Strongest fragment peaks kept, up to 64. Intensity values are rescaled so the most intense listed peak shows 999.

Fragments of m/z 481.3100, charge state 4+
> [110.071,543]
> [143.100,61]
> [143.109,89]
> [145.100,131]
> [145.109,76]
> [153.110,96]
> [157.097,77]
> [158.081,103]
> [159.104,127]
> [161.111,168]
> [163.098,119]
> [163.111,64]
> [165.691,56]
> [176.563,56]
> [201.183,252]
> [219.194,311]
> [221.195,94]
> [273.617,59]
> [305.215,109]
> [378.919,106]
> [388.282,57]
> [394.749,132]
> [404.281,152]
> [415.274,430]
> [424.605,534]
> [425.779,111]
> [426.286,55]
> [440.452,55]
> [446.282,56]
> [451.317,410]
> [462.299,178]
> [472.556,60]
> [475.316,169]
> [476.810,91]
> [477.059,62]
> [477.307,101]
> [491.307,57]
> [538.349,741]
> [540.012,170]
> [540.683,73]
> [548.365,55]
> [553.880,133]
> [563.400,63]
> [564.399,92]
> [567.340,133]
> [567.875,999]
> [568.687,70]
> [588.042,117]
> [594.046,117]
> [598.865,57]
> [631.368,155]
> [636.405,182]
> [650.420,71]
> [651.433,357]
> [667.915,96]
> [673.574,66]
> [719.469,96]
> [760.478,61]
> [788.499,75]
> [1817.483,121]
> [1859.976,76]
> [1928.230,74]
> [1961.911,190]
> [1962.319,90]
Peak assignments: y1 451.317, y2 538.349, y3 651.433, y4^2 394.749, y6^2 667.915, b1 404.281, b2 475.316, b5^2 567.875, b6^2 636.405, b6^3 424.605, b7^3 462.299, b8^3 491.307, prec-H2O^4 476.810, prec-NH3^4 477.059, H immonium 110.071, cleaved tag 305.215, prec-NH3^4+i 477.307
Candidate: [+304.2054]-VAINK[+304.2054]HLSK[+304.2054] (confident, 99%)
Elemental formula: C66[13C]21H152N23[15N]3O21; Monoisotopic mass: 1921.2241 Da; Precursor mass error: -6.9 ppm; Matched intensity: 49%; Bonds covered: 7 of 8; Neutral mass: 1921.211 Da; Residues whose order the peaks leave open: N4-K5

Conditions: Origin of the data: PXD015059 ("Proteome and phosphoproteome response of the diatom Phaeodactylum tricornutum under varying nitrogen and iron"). The analysed material came from Phaeodactylum tricornutum. Recorded for this sample: material: cells; fraction: fraction 3. Spectrometer: LTQ Orbitrap Velos.